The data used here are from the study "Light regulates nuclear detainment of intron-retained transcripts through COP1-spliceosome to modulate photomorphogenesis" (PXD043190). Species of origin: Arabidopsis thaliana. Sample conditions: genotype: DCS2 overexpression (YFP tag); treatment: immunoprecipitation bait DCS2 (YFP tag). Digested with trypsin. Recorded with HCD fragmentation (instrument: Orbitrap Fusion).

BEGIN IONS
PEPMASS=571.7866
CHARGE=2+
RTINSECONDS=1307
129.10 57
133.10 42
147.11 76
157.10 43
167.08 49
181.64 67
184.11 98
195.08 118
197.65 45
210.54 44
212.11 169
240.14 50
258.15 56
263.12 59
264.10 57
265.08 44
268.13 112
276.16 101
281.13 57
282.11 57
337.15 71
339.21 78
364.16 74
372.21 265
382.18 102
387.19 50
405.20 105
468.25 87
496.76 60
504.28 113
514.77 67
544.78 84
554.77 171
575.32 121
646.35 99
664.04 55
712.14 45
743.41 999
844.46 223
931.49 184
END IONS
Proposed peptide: NPSTPAAVEEK (confidence 99%)
Theoretical neutral mass: 1141.5615 Da
Precursor error: -2.5 ppm
Protein: Delta-9 acyl-lipid desaturase 2 (ADS2, Q9SID2)
Position in protein: 14-24
Species: Arabidopsis thaliana
Matched peaks: 743.41: y(7) | 372.21: y(7)²⁺ | 844.46: y(8) | 931.49: y(9) | 212.11: b(2) | 575.32: y(5) | 195.08: b(2)-NH3 | 504.28: y(4) | 405.20: y(3) | 382.18: b(4)-H2O | 276.16: y(2) | 646.35: y(6) | 184.11: a(2) | 468.25: int(PAAVE) | 339.21: int(PAAV) | 147.11: y(1) | 514.77: y(10)²⁺ | 282.11: b(3)-NH3 | 129.10: y(1)-H2O | 281.13: b(3)-H2O | 258.15: y(2)-H2O | 240.14: int(PAA) | 387.19: y(3)-H2O